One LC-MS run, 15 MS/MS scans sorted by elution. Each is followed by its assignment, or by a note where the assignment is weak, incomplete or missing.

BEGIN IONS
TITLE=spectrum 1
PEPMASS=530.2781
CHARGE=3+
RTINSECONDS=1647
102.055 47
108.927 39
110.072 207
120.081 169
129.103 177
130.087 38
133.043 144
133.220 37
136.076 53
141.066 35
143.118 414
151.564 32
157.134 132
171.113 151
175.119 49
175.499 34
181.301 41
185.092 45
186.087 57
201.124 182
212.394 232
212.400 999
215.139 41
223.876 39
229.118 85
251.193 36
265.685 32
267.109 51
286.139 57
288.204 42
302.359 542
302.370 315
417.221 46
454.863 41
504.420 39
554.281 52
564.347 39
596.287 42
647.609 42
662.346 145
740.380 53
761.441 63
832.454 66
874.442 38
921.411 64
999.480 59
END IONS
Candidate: not identified

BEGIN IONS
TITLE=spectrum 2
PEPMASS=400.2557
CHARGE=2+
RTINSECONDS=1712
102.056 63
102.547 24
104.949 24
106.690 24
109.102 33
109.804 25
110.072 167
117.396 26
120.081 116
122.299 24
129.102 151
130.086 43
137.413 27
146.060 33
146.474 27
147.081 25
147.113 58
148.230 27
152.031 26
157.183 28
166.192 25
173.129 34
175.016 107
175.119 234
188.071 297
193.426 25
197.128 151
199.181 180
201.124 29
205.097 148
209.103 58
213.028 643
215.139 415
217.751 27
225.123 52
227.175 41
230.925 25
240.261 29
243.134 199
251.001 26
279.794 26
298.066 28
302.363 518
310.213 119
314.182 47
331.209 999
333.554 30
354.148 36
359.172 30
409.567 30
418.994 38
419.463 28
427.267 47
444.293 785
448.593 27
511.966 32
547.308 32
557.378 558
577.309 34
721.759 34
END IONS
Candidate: ELIIGVR
Estimated probability: 30%
Next best: ELILGVR, probability 30%
Mass alone cannot separate the I and L versions.
Peak labels under the best match: 102.056 a1, 175.119 y1, 199.181 int LI-CO, 215.139 a2, 225.123 b2-H2O, 227.175 int LI, 243.134 b2, 314.182 y3-NH3, 331.209 y3, 427.267 y4-NH3, 444.293 y4, 557.378 y5

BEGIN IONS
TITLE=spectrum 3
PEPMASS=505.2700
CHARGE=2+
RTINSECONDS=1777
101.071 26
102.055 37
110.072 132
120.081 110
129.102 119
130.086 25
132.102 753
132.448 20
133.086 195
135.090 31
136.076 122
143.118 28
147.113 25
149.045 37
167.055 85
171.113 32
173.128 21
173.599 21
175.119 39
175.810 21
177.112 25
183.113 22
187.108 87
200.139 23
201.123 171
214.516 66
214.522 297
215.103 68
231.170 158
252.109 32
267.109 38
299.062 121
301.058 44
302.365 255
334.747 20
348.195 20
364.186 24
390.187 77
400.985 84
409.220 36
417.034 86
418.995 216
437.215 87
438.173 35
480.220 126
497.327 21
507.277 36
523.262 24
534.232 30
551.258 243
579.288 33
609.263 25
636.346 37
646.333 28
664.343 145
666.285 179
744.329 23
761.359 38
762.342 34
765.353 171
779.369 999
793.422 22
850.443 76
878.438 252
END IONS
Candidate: no reliable match

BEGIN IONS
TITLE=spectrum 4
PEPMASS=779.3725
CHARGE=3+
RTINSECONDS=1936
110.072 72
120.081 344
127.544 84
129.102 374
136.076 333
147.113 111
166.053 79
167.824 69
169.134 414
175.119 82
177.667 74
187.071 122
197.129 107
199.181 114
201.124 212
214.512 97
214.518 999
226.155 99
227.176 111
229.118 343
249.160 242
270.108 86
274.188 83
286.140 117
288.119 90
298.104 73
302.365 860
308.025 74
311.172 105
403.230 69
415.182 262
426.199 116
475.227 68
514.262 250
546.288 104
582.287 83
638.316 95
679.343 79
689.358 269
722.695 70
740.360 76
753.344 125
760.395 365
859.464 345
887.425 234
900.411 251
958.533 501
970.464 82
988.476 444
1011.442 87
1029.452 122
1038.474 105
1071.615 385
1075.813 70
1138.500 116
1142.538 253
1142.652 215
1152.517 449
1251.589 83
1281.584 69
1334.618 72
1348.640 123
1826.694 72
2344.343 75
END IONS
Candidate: no reliable match
Several fragments fit a peptide of similar m/z: VEGEIEFDGAEFSK, charge 2, m/z 778.86; its peaks: 147.113 y1, 229.118 b2, 286.140 b3, 415.182 b4, 638.316 y6, 753.344 y7, 900.411 y8, 1029.452 y9, 1142.538 y10

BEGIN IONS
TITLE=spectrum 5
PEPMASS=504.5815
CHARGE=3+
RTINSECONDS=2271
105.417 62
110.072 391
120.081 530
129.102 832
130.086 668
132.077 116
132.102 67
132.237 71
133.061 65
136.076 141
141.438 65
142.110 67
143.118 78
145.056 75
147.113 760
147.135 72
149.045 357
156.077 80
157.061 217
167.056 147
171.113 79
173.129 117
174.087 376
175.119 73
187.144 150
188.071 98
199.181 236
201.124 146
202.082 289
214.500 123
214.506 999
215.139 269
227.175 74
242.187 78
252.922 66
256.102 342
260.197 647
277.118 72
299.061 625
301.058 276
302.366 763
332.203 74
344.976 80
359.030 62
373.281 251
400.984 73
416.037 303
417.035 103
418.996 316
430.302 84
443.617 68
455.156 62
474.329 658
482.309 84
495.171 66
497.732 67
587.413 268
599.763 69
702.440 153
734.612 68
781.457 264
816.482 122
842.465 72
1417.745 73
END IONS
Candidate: no peptide assigned

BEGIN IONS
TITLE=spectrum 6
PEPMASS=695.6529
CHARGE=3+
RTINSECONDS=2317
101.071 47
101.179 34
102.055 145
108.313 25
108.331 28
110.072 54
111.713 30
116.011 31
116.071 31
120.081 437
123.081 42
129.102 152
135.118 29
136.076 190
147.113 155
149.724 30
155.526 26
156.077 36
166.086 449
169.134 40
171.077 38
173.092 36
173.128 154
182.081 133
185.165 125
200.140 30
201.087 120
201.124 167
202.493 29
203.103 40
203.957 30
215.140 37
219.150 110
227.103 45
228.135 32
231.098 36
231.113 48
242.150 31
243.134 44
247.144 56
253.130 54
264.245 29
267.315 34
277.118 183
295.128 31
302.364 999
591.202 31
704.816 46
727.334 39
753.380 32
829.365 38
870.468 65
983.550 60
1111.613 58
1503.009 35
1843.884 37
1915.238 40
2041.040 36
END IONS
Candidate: unassigned

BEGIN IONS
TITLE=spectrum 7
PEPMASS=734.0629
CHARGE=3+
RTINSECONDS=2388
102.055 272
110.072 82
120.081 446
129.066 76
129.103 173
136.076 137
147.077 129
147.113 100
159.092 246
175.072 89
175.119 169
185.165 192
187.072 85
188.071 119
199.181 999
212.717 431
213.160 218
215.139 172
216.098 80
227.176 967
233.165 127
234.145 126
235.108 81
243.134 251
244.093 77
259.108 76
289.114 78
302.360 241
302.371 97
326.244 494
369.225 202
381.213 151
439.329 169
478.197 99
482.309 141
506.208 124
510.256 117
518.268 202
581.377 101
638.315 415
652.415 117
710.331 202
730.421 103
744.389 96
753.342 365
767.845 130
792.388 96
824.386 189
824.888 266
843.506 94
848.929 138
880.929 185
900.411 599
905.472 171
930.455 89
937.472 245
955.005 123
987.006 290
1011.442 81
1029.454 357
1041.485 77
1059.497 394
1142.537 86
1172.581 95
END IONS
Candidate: unknown

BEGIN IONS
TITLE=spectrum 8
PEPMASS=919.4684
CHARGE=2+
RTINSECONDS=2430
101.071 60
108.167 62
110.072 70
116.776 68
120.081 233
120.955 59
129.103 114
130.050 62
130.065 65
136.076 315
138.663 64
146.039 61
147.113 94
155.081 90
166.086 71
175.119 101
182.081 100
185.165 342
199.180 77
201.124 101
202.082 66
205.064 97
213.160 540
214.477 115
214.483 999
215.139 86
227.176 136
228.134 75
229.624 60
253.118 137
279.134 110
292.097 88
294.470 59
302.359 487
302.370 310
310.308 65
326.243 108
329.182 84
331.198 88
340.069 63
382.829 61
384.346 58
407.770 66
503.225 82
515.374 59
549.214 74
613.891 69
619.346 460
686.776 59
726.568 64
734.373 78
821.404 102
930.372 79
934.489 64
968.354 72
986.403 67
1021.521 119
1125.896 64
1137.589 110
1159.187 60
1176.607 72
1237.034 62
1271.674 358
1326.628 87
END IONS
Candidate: LVIADSM[Oxidation]ASISDPLFDK
Estimated probability: 99%
Formula: C81H132N18O28S
Peak labels: 120.081 immonium F, 129.103 y1-H2O, 147.113 y1, 185.165 a2, 213.160 b2, 326.243 b3, 619.346 y5, 734.373 y6, 821.404 y7, 934.489 y8, 1021.521 y9, 1326.628 y12

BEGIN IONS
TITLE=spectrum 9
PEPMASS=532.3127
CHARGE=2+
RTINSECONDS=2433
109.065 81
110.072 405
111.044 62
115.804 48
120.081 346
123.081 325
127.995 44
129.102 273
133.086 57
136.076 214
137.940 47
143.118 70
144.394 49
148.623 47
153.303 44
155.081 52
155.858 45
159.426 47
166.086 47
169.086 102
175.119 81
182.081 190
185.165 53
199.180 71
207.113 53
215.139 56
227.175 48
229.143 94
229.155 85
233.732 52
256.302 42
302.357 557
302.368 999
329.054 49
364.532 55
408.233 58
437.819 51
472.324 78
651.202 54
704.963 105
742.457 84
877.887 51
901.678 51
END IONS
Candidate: no confident match

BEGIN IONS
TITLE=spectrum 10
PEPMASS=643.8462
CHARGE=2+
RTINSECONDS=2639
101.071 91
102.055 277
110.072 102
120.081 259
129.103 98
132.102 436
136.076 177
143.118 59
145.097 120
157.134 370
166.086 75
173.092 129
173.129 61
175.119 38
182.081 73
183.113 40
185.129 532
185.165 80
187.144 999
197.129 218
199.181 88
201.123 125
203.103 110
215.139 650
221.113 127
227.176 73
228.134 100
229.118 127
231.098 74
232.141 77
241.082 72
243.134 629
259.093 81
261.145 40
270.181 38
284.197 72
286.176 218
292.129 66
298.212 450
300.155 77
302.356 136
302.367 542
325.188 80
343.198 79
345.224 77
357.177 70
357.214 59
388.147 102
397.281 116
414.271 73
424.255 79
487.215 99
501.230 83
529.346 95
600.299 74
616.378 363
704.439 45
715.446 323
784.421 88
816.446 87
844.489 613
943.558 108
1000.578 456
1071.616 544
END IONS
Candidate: no confident match

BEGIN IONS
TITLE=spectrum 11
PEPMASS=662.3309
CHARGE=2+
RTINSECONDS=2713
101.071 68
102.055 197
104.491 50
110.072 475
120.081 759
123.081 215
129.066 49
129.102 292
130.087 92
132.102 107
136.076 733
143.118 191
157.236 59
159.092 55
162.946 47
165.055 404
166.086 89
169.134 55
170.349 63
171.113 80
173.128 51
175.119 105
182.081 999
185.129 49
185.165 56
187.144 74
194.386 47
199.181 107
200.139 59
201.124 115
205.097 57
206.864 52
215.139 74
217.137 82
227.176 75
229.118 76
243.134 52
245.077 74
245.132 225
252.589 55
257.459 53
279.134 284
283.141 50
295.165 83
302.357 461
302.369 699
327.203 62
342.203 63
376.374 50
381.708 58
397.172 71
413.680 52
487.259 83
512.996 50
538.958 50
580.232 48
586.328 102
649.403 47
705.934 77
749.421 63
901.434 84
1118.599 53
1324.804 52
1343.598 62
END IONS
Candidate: unidentified

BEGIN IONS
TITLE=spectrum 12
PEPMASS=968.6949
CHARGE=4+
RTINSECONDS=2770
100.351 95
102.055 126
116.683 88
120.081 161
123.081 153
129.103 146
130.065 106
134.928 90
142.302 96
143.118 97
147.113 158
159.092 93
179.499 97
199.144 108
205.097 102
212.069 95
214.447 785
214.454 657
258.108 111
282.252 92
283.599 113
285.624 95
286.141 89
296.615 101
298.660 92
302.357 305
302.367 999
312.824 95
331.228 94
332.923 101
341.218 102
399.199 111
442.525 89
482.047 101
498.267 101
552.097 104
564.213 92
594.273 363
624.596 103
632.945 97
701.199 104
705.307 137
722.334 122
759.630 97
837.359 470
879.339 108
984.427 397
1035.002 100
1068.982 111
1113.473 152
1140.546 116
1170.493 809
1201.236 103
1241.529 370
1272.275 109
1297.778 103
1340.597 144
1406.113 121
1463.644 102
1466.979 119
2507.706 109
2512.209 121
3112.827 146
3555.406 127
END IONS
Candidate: unassigned

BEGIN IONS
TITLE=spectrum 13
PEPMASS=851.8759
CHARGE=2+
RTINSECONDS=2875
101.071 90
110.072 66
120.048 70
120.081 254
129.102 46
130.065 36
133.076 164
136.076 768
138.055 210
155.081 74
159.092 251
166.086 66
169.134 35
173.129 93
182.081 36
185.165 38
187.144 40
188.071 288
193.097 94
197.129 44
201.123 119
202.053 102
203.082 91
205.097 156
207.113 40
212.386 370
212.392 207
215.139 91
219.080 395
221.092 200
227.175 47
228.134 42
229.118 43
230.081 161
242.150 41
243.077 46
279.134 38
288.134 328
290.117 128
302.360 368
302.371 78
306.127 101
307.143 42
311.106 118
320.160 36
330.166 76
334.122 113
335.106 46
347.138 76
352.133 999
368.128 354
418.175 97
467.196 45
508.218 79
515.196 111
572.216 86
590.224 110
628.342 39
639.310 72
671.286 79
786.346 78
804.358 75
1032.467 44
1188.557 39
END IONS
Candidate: unknown

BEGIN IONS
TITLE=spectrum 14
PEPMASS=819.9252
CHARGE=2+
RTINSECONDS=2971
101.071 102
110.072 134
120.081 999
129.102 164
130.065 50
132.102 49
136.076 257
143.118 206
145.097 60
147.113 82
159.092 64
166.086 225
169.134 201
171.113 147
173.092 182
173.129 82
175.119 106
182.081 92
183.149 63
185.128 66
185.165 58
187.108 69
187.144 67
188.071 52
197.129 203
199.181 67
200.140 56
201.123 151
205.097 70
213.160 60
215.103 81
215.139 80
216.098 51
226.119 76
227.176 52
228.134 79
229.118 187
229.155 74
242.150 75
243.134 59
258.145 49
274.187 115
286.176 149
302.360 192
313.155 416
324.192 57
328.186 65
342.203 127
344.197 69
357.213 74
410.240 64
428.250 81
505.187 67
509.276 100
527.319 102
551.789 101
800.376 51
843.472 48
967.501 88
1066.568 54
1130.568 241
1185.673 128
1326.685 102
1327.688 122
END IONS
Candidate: none found

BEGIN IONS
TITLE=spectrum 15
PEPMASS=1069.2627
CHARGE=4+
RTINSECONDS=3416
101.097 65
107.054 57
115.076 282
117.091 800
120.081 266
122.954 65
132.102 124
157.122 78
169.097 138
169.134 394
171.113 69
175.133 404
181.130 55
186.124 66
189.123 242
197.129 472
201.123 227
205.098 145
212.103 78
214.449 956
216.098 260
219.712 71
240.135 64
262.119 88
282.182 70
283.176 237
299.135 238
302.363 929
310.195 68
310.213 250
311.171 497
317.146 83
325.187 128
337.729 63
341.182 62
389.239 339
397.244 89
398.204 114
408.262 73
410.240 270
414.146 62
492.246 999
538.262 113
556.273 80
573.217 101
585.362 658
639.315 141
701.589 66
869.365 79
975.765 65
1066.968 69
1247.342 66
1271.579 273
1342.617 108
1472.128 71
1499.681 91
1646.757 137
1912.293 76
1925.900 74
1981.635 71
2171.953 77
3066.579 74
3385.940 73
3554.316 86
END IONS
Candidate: no peptide assigned

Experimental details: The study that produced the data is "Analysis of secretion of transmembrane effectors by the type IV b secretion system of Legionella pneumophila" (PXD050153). The sample was obtained from Legionella pneumophila. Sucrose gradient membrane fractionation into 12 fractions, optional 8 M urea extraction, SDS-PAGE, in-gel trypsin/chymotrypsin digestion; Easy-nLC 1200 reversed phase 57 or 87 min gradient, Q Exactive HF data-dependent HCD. Digestion: trypsin. Acquired with HCD fragmentation.